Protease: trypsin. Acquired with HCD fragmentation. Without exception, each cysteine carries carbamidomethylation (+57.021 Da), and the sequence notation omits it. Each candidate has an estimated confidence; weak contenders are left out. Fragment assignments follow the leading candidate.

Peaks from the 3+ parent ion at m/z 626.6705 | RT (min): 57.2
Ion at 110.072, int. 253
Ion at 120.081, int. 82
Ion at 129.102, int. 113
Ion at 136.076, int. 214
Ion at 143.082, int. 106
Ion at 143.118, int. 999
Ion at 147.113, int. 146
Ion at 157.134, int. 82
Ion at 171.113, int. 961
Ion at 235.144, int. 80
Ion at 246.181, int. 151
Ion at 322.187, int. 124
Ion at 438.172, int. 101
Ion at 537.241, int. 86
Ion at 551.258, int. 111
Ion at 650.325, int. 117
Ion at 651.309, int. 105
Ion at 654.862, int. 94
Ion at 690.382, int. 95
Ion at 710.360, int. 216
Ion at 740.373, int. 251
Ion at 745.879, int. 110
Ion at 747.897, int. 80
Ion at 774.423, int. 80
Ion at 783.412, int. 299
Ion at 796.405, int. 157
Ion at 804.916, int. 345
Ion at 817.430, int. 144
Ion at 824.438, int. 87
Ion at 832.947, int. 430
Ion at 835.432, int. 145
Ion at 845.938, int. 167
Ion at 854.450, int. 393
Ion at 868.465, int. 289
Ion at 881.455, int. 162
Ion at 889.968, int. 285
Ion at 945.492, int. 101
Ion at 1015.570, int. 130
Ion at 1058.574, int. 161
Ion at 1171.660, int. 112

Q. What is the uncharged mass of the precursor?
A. 1876.990 Da = 3 × (m/z − 1.00728).

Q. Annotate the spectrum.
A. y1+ +K = 147.113; y2+ +V = 246.181; y6+ = 817.430; y7+ +Q = 945.492; y8+ +L = 1058.574; y9+ +L = 1171.660; y10++ +H = 654.862; y11++ +A = 690.382; y12++ +D = 747.897; y13++ +N = 804.916; y14++ +V = 854.450; y15++ +A = 889.968; b2+ +VA = 171.113; y1-H2O+ = 129.102; y13-NH3++ = 796.405; y14-NH3++ = 845.938; y15-NH3++ = 881.455; a2+ = 143.118; internal AHL = 322.187; internal NDAH = 438.172; immonium H = 110.072; immonium Y = 136.076

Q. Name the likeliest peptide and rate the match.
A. VAVNDAHLLQYN(deam)HRVK (confidence 0.85) / VAVNDAHLLQ(deam)YNHRVK (confidence 0.15)
The doubt is over which residue is modified.